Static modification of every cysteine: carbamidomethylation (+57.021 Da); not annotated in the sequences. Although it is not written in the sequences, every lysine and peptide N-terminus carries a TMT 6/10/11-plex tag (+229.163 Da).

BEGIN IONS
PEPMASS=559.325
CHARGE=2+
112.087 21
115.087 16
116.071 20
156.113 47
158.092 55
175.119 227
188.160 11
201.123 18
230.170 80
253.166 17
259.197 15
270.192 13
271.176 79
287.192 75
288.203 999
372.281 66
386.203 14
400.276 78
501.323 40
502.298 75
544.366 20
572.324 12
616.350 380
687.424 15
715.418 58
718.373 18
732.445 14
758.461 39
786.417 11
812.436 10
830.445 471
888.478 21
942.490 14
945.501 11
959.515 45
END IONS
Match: GITDVDLR
Probability correct: 99%
Other contenders: none in contention
Modifications: only the fixed ones | Calculated monoisotopic mass: 1116.6342 Da | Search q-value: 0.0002 | Observed mass: 1116.635 Da | Residues the ladder does not order: none
Fragment assignments: y1 = 175.119, y2 = 288.203, y4 = 502.298, y6 = 718.373, b1 = 287.192, b2 = 400.276, b3 = 501.323, b4 = 616.350, b5 = 715.418, b6 = 830.445, y1-NH3 = 158.092, y2-H2O = 270.192, y2-NH3 = 271.176, y3-NH3 = 386.203, b6-H2O = 812.436, a1 = 259.197, a2 = 372.281, a5 = 687.424, immonium R-NH3 = 112.087, intact tag = 230.170

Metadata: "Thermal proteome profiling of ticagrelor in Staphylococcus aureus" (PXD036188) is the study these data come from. Organism(s): Staphylococcus aureus. Experimental condition: tmt mix: ticagrelor doses and temperatures (2D thermal proteome profiling). Enzyme used for proteolysis: trypsin. Mass spectrometer used: Q Exactive.